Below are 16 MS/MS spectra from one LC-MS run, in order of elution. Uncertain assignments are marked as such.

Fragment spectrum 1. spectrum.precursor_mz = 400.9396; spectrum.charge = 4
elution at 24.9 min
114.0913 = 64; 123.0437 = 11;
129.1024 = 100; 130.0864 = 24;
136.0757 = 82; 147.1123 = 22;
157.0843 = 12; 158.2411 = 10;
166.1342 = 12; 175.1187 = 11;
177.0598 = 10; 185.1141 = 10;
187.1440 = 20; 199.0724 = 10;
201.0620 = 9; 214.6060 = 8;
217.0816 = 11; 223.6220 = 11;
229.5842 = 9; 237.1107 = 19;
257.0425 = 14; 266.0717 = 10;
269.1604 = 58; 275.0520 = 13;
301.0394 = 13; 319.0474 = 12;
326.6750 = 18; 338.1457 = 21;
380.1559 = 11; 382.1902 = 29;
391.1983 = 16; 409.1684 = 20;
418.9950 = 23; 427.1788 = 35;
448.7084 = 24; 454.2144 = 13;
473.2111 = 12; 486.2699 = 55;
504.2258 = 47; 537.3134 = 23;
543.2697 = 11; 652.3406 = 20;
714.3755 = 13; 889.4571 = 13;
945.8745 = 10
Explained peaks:
y1	147.1123
y4	537.3134
y4++	269.1604
y5	652.3406
y5++	326.6750
y6++	391.1983
y7++	448.7084
y1-H2O	129.1024
y1-NH3	130.0864
y6-H2O++	382.1902
y8-NH3++	504.2258
imm. Y	136.0757
Top hit: NGNKYQDEDYRAK
Confidence in the match: strong, 90%
Monoisotopic mass: 1599.7277 Da | Error: +1.0 ppm | Backbone bonds with an ion: 5 of 12 | Observed mass: 1599.729 Da | Stretches of unproven order: N1-Q6, Y10-A12

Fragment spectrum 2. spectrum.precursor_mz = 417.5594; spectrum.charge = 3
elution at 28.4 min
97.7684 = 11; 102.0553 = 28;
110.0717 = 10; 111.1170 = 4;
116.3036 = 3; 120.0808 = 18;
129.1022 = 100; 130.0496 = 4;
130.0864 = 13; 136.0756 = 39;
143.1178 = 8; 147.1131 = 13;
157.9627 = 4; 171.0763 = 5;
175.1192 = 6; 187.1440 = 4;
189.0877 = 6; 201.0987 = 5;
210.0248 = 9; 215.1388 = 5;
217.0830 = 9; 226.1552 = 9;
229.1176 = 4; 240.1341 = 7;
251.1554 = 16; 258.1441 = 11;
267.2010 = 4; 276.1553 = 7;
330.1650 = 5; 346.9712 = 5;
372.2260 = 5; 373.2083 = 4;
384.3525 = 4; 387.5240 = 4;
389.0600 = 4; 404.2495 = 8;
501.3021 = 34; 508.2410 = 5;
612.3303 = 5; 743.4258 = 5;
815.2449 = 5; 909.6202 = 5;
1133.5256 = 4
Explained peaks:
y1	147.1131
y2	276.1553
y3	404.2495
y4	501.3021
y4++	251.1554
y6	743.4258
b4	508.2410
y1-H2O	129.1022
y1-NH3	130.0864
y2-H2O	258.1441
y5-H2O	612.3303
internal TDL	330.1650
imm. E	102.0553
imm. Y	136.0756
Top hit: YKTDLEPKEK
Confidence in the match: very strong, 98%
Monoisotopic mass: 1249.6554 Da | Error: +0.8 ppm | Backbone bonds with an ion: 5 of 9 | Observed mass: 1249.656 Da | Stretches of unproven order: Y1-D4, L5-E6

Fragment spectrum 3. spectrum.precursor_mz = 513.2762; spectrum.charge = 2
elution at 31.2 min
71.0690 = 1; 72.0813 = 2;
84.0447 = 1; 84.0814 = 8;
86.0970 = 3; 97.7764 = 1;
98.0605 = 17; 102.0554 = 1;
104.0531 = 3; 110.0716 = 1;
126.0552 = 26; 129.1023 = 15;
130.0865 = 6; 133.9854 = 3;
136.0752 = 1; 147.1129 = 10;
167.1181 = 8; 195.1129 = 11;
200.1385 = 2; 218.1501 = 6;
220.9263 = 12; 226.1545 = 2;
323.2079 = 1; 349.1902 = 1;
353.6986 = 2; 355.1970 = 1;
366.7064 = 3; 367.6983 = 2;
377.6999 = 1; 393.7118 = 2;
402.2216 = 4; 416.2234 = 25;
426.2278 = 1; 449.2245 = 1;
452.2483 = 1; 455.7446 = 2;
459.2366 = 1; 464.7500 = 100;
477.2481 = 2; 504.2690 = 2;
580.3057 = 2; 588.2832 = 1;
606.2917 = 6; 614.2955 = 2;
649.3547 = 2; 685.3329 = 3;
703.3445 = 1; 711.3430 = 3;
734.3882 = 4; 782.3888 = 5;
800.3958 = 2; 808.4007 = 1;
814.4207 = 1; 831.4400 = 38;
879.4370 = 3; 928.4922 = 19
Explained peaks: -
Top hit: none found
Observed mass: 1024.538 Da

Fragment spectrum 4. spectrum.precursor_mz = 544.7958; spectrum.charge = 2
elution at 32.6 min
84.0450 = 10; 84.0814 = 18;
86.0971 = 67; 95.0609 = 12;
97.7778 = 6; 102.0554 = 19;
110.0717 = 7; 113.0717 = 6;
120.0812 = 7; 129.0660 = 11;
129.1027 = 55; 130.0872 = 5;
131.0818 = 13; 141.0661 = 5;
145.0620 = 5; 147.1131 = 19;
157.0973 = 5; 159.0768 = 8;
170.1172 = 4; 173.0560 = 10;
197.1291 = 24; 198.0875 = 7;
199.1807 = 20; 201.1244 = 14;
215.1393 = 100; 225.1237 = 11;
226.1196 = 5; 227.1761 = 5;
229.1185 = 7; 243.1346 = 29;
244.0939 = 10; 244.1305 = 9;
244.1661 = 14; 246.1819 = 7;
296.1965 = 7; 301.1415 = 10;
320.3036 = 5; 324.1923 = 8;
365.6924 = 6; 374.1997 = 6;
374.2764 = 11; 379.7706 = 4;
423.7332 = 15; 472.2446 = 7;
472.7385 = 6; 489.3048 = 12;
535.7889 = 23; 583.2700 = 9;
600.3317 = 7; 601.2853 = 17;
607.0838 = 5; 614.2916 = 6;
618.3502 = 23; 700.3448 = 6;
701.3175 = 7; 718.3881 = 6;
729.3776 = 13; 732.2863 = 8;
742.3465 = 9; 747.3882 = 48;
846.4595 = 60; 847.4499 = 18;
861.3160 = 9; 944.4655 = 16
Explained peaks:
y1	147.1131
y2	246.1819
y3	374.2764
y4	489.3048
y5	618.3502
y6	747.3882
y6++	374.1997
y7	846.4595
y7++	423.7332
b2	243.1346
y1-H2O	129.1027
y1-NH3	130.0872
y5-H2O	600.3317
y6-H2O	729.3776
b2-H2O	225.1237
b3-H2O	324.1923
a1	102.0554
a2	215.1393
precursor-H2O++	535.7889
internal VE-CO	201.1244
internal VE	229.1185
internal DK	244.1305
internal EDKV	472.2446
imm. E-H2O	84.0450
imm. K-NH3	84.0814
imm. L/I	86.0971
Top hit: EIVEEDKVK
Confidence in the match: very strong, 99%
Monoisotopic mass: 1087.5761 Da | Error: +0.9 ppm | Backbone bonds with an ion: 7 of 8 | Observed mass: 1087.577 Da | Stretches of unproven order: E1-I2

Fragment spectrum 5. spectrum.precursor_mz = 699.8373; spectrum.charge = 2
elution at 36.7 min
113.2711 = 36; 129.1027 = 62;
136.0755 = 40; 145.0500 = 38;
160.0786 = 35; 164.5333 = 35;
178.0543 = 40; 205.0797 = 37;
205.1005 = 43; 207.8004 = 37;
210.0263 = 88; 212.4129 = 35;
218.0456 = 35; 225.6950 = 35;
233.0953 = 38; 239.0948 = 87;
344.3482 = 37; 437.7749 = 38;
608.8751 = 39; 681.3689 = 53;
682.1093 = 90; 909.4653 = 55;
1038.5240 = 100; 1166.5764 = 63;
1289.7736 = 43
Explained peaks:
y5	681.3689
y7	909.4653
y8	1038.5240
y9	1166.5764
b2	233.0953
y1-H2O	129.1027
a2	205.1005
imm. Y	136.0755
Top hit: MTQEEVNTYRK
Confidence in the match: strong, 90%
Monoisotopic mass: 1397.6609 Da | Error: -0.6 ppm | Backbone bonds with an ion: 4 of 10 | Observed mass: 1397.660 Da | Stretches of unproven order: M1-T2, E5-V6, N7-K11

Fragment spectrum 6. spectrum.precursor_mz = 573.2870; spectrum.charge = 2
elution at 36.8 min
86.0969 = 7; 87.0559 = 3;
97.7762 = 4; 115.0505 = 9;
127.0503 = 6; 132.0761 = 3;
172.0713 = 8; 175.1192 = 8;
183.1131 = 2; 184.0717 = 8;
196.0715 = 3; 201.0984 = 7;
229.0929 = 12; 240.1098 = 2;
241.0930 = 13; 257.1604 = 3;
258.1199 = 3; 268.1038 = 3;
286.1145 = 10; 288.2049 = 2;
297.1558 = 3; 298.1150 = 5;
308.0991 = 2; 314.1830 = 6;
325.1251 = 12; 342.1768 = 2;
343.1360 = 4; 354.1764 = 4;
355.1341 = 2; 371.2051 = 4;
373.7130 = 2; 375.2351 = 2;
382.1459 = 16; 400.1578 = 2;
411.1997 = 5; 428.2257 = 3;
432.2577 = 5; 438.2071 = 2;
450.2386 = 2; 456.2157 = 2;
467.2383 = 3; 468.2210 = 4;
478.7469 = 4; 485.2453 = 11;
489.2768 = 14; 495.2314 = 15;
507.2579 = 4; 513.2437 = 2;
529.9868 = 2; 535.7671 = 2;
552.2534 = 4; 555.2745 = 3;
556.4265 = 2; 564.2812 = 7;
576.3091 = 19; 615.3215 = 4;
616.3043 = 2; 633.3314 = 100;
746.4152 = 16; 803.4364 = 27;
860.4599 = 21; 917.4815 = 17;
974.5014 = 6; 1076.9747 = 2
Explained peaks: -
Top hit: no peptide assigned
Observed mass: 1144.559 Da

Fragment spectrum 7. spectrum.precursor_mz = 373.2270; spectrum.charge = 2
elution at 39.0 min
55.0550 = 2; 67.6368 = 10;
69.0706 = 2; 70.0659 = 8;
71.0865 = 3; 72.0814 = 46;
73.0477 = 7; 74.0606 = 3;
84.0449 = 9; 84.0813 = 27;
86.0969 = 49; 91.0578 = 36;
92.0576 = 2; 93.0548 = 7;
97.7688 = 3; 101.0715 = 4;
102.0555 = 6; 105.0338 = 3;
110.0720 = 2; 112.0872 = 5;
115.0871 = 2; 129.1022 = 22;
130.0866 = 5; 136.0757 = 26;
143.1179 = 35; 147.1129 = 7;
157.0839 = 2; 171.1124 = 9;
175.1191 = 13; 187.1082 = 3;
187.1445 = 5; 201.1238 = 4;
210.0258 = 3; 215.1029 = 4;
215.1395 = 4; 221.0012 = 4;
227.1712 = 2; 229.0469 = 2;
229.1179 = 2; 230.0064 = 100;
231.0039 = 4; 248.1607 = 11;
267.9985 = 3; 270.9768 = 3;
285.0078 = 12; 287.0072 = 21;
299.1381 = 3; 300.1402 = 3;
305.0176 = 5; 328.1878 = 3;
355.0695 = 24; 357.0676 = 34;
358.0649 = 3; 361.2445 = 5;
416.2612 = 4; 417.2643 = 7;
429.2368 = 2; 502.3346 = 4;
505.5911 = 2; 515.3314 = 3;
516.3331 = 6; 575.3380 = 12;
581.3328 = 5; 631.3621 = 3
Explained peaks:
y1	147.1129
y2	248.1607
y3	361.2445
y5	575.3380
b2	171.1124
y1-H2O	129.1022
y1-NH3	130.0866
b6-H2O	581.3328
a2	143.1179
internal DVL	328.1878
internal DVLT	429.2368
imm. V	72.0814
imm. T	74.0606
imm. K-NH3	84.0813
imm. L/I	86.0969
Top hit: AVDVLTK
Confidence in the match: weak, 50%
Other contenders: another sequence or form (weak, 50%)
Observed mass: 744.439 Da

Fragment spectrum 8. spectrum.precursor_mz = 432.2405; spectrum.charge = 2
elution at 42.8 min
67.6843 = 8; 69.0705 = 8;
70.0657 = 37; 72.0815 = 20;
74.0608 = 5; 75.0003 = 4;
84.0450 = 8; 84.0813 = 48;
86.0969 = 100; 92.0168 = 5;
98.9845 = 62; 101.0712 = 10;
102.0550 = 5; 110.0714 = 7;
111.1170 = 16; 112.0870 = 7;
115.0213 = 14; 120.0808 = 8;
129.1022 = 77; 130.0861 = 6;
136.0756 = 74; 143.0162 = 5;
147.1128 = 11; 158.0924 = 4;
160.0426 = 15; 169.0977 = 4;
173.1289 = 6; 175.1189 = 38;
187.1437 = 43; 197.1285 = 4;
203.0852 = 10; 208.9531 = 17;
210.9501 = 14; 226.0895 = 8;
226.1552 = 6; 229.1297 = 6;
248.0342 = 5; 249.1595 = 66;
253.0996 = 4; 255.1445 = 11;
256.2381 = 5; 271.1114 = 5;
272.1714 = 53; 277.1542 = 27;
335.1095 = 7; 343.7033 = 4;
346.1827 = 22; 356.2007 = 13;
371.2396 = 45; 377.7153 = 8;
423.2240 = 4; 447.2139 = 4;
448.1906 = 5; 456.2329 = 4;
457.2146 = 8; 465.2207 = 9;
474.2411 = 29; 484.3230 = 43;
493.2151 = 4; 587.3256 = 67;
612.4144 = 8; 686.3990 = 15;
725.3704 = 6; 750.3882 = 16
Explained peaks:
y1	175.1189
y3	346.1827
y4	474.2411
y5	587.3256
y6	750.3882
b2	277.1542
y1-NH3	158.0924
y4-H2O	456.2329
y4-NH3	457.2146
a2	249.1595
imm. Q-NH3	84.0450
imm. L/I	86.0969
imm. Q	101.0712
imm. R-NH3	112.0870
imm. Y	136.0756
Top hit: LYLQGNR
Confidence in the match: very strong, 98%
Monoisotopic mass: 862.4661 Da | Error: +0.4 ppm | Backbone bonds with an ion: 5 of 6 | Observed mass: 862.466 Da | Stretches of unproven order: G5-N6

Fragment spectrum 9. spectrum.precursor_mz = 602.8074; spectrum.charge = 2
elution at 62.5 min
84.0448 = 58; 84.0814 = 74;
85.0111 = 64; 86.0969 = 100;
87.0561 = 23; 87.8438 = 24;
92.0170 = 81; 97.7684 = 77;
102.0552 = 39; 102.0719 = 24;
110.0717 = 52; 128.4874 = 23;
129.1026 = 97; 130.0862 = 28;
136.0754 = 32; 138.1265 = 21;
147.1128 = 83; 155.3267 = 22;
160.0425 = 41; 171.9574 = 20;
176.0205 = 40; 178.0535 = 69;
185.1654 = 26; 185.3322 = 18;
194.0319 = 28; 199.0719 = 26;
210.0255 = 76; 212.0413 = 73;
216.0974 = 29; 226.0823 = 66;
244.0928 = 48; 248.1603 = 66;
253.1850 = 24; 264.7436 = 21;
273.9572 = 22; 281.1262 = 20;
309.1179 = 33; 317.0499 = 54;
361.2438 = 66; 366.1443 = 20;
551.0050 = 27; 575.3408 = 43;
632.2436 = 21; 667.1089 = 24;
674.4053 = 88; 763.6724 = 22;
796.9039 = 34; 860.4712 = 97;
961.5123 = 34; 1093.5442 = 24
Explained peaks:
y1	147.1128
y2	248.1603
y3	361.2438
y5	575.3408
y6	674.4053
y8	860.4712
y9	961.5123
b2	244.0928
y1-H2O	129.1026
y1-NH3	130.0862
b2-H2O	226.0823
a1	102.0552
a2	216.0974
imm. E-H2O	84.0448
imm. K-NH3	84.0814
imm. L/I	86.0969
imm. N	87.0561
Top hit: ENTGEVDVLTK
Confidence in the match: very strong, 99%
Monoisotopic mass: 1203.5983 Da | Error: +1.6 ppm | Backbone bonds with an ion: 7 of 10 | Taxon: Arabidopsis thaliana | Observed mass: 1203.600 Da | Stretches of unproven order: E1-N2, G4-E5, D7-V8

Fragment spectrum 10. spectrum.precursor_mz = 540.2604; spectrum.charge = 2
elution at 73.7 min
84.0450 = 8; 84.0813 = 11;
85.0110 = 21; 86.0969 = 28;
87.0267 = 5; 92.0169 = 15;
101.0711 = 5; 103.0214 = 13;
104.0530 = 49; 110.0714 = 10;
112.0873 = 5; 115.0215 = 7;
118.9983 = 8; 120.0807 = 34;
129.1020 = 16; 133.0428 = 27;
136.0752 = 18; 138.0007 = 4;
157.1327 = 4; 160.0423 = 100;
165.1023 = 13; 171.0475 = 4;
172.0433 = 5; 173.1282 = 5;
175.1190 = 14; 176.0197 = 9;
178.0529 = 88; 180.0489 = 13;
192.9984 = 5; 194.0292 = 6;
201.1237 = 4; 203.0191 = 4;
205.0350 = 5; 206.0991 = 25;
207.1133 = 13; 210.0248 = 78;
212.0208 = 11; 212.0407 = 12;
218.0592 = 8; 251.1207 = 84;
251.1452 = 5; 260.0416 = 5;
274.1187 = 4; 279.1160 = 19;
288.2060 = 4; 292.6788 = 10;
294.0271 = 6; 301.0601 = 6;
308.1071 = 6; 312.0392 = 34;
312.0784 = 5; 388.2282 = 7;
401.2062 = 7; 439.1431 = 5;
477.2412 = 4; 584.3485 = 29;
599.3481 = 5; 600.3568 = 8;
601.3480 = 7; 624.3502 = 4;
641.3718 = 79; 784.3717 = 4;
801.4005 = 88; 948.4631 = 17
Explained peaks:
y1	175.1190
y3	388.2282
y5	584.3485
y5++	292.6788
y6	641.3718
y7	801.4005
y7++	401.2062
y8	948.4631
b2	279.1160
b3	439.1431
y6-NH3	624.3502
y7-NH3	784.3717
a2	251.1207
imm. M	104.0530
imm. R-NH3	112.0873
imm. F	120.0807
imm. C(cam)	133.0428
Top hit: MFC(+57.02)GPVNVR
Confidence in the match: very strong, 99%
Monoisotopic mass: 1078.5052 Da | Error: +1.0 ppm | Backbone bonds with an ion: 6 of 8 | Observed mass: 1078.506 Da | Stretches of unproven order: P5-V6, N7-V8

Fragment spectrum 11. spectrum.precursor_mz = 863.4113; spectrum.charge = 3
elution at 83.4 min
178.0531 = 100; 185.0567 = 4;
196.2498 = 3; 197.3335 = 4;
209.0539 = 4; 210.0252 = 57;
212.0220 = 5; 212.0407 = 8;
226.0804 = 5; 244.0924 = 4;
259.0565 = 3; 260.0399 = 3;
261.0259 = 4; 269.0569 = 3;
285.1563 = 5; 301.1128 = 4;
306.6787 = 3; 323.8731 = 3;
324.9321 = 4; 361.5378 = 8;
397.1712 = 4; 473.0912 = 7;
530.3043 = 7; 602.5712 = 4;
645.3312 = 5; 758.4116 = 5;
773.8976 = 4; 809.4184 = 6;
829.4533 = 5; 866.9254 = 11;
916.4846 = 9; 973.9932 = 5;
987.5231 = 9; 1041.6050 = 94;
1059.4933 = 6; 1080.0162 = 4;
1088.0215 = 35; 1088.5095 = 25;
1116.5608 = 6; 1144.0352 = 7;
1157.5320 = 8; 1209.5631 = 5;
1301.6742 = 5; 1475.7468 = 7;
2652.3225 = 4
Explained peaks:
y4	530.3043
y5	645.3312
y6	758.4116
y7	829.4533
y8	916.4846
y9	987.5231
y10	1116.5608
y12	1301.6742
y14	1475.7468
y15++	773.8976
y16++	809.4184
y17++	866.9254
y21++	1059.4933
y22++	1088.0215
y24++	1209.5631
b3	285.1563
y23-NH3++	1144.0352
b4-NH3	397.1712
internal EGG-H2O	226.0804
internal EGG	244.0924
internal NEG	301.1128
Top hit: GLNEGGDNVDAASSGKEASALDLQNR
Confidence in the match: very strong, 99%
Monoisotopic mass: 2587.2110 Da | Error: +0.4 ppm | Backbone bonds with an ion: 16 of 25 | Observed mass: 2587.212 Da | Stretches of unproven order: G1-L2, G6-V9, G15-K16, L23-R26

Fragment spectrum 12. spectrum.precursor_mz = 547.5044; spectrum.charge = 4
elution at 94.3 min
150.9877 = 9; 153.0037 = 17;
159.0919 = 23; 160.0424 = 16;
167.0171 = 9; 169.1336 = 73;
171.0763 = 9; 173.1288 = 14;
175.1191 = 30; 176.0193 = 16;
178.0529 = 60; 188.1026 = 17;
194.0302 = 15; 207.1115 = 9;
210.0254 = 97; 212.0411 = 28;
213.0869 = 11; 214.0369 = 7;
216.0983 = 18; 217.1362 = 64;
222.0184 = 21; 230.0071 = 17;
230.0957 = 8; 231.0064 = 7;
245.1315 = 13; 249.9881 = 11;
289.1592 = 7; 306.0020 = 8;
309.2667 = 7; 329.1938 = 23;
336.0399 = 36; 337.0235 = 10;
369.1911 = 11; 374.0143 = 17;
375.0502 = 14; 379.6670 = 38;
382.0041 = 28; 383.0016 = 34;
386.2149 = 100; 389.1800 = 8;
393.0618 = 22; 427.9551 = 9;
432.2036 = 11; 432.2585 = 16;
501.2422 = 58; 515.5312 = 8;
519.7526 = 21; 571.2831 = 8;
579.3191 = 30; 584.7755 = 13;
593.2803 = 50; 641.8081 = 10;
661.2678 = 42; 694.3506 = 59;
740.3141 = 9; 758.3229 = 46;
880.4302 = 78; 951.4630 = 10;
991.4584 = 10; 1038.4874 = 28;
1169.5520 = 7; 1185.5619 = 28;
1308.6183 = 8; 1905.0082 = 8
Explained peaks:
y1	175.1191
y3	329.1938
y4	386.2149
y5	501.2422
y6	661.2678
y7	758.3229
y7++	379.6670
b2	245.1315
b11++	641.8081
y4-NH3	369.1911
y7-H2O	740.3141
a2	217.1362
Top hit: LMPDKKDFGYSFPC(+57.02)DGPGR
Confidence in the match: strong, 90%
Monoisotopic mass: 2185.9925 Da | Error: -1.8 ppm | Backbone bonds with an ion: 8 of 18 | Observed mass: 2185.988 Da | Stretches of unproven order: L1-M2, P3-S11, P17-G18

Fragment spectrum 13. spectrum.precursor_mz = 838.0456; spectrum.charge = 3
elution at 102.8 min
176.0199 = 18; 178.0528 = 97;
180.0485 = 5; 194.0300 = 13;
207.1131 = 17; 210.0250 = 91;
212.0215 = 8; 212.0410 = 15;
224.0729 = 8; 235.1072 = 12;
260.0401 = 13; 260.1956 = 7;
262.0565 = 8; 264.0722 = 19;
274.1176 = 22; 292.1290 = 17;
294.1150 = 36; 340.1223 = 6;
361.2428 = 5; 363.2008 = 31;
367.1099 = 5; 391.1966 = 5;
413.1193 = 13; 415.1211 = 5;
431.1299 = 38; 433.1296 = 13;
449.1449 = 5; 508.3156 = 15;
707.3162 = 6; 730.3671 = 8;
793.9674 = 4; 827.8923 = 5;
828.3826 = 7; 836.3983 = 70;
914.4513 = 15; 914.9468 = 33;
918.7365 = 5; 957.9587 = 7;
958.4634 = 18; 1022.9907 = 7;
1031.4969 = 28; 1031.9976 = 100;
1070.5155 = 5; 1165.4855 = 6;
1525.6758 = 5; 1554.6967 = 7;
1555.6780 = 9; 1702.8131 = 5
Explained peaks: -
Top hit: unassigned
Observed mass: 2511.115 Da

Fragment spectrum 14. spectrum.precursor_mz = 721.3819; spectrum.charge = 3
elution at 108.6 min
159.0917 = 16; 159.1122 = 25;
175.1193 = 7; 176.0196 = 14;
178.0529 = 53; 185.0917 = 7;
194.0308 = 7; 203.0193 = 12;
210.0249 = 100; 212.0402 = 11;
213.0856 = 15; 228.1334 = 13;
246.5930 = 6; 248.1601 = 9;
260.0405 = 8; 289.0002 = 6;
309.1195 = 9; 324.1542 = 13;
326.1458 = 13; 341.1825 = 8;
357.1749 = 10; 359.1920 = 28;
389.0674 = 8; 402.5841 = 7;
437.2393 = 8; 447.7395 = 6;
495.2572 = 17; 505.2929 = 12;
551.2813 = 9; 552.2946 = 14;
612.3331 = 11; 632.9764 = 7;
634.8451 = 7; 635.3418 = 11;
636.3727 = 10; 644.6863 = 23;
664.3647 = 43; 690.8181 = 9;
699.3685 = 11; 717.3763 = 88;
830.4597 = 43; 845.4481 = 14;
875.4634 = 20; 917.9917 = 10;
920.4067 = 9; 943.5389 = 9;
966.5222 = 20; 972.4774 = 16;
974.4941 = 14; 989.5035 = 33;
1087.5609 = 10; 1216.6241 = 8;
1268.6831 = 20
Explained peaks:
y2	248.1601
y4	505.2929
y6	717.3763
y6++	359.1920
y7	830.4597
y8	943.5389
y11	1268.6831
y11++	634.8451
y16++	917.9917
y16+++	612.3331
y17++	966.5222
y17+++	644.6863
y6-H2O	699.3685
b2-H2O	213.0856
internal PPE	324.1542
internal PNN	326.1458
internal PDK	341.1825
internal ELN	357.1749
internal PPEL	437.2393
internal PPELN	551.2813
internal PPELNL	664.3647
y11++ isotope	635.3418
Top hit: ETPPELNLPNNILPDKETK
Confidence in the match: strong, 90%
Monoisotopic mass: 2161.1267 Da | Error: -1.3 ppm | Backbone bonds with an ion: 8 of 18 | Taxon: Arabidopsis thaliana | Observed mass: 2161.124 Da | Stretches of unproven order: E1-T2, P4-L8, P9-N11, P14-D15, K16-E17, T18-K19

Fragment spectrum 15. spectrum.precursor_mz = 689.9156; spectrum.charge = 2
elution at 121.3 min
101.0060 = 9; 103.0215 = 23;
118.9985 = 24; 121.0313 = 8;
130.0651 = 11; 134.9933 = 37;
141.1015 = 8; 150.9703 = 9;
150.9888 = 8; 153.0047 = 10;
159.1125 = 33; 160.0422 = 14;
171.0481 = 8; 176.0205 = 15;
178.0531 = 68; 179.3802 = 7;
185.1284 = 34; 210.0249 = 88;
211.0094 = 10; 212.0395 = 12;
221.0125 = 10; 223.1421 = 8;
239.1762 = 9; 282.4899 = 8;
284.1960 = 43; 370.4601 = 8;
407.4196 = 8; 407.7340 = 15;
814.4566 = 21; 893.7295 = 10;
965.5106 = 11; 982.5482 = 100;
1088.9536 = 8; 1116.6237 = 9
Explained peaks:
y7	814.4566
y7++	407.7340
y9	982.5482
b2	185.1284
b3	284.1960
y9-NH3	965.5106
Top hit: ALVIPAPAVC(+57.02)LVR
Confidence in the match: strong, 90%
Monoisotopic mass: 1377.8166 Da | Error: +0.0 ppm | Backbone bonds with an ion: 4 of 12 | Observed mass: 1377.817 Da | Stretches of unproven order: A1-L2, P5-A6, P7-R13

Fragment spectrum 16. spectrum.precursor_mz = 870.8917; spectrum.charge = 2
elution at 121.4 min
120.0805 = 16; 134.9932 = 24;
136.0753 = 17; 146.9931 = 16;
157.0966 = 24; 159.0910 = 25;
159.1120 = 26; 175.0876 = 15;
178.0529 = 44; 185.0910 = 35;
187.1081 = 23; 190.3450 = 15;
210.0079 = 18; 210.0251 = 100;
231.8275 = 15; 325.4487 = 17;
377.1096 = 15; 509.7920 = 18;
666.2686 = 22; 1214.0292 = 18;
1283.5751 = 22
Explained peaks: -
Top hit: no reliable match
Observed mass: 1739.769 Da

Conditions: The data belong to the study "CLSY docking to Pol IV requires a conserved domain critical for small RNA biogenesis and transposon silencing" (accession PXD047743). The sample analysed here came from Arabidopsis thaliana. Immunoprecipitation and mass spectrometry of Pol IV complexes from Arabidopsis flowers. NRPD1-3xFLAG variants (wild type, CYC to AAA, YPMF to AAAA) were expressed in nrpd1-3 mutants to test association with CLSY proteins. Non-transgenic wild type controls were used for CLSY IPs. Recorded for this sample: material: flowers, immunoprecipitated. Peptides were produced with trypsin as the protease. Mass spectrometer used: Q Exactive.